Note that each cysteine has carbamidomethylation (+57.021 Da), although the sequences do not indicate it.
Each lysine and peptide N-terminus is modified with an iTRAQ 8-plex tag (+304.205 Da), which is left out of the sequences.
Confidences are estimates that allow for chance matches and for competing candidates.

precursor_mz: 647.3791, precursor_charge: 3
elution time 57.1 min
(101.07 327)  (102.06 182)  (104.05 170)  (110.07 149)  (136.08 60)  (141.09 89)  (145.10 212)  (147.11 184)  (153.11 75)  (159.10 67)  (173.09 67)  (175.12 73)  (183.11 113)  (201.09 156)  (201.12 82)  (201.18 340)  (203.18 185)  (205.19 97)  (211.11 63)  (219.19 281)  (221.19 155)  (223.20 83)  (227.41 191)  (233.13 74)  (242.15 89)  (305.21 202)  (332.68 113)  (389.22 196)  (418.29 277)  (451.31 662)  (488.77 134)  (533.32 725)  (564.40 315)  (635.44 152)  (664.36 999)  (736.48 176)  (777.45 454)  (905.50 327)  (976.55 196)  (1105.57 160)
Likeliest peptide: IDMLQAEVTALK
Confidence: very strong
Mods: only the fixed ones | Molecular formula: C72[13C]14H150N20[15N]2O25S | Theoretical neutral mass: 1939.1274 Da | Error: -6.1 ppm | Matched intensity: 66% | Species: Capra hircus | Neutral mass: 1939.115 Da | Order taken from the database: none
Ions assigned: 451.31 is y1, 564.40 is y2, 635.44 is y3, 736.48 is y4, 418.29 is b1, 533.32 is b2, 664.36 is b3, 777.45 is b4, 905.50 is b5, 976.55 is b6, 1105.57 is b7, 173.09 is int TA, 183.11 is int VT-H2O, 201.09 is int AE, 201.12 is int VT, 101.07 is Q immonium, 102.06 is E immonium, 104.05 is M immonium, 305.21 is whole tag

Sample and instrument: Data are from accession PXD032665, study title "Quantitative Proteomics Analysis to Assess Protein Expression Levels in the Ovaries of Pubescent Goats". Sample: Capra hircus. The sample: strain: Anhui white goat; material: ovary; itraq mix: prepubertal and pubertal ovaries. The peptides result from digestion with trypsin. Spectrometer: Q Exactive HF.